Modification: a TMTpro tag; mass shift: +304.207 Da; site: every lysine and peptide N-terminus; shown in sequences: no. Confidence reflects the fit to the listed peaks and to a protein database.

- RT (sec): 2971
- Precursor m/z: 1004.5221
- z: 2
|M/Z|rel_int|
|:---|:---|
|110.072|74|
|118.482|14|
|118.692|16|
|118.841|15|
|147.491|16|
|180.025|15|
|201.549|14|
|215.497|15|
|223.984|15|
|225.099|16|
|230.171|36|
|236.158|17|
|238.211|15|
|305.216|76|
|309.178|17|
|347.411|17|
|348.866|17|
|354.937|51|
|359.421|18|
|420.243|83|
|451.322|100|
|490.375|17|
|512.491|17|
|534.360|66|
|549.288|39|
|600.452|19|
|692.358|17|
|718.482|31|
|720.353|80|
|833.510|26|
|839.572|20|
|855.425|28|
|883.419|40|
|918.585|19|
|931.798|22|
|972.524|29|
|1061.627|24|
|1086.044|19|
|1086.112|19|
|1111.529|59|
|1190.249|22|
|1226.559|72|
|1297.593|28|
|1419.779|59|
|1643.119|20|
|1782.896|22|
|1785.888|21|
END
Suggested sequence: DEGNYLDDALM[+15.9949]K, probability 0.99
Modified residues: oxidation on M11
Molecular formula: C74[13C]14H140N16[15N]4O30S
Monoisotopic mass: 2007.0116 Da
Mass error: +9.0 ppm
From protein: Annexin A4 (Anxa4, P97429)
Protein positions: 161-172
Protein's organism: Mus musculus
Observed mass: 2007.030 Da
Order not fixed by the main ion series: G3-N4, L6-D7, L10-M11
Assigned peaks: 451.32 = y1 | 420.24 = b1 | 549.29 = b2 | 720.35 = b4 | 883.42 = b5 | 1111.53 = b7 | 1226.56 = b8 | 1297.59 = b9 | 534.36 = y2-CH4SO | 718.48 = y4-CH4SO | 833.51 = y5-CH4SO | 1061.63 = y7-CH4SO | 692.36 = a4 | 855.43 = a5 | 972.52 = parent-CH4SO 2+ | 305.22 = cleaved tag

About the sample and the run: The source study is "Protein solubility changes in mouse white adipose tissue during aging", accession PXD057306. Sample species: Mus musculus. Recorded for this sample: run type: fraction series; material: white adipose tissue; fraction: basic pH reverse phase fraction 19. Cleavage enzyme: trypsin. Spectra were recorded on Q Exactive HF using HCD fragmentation.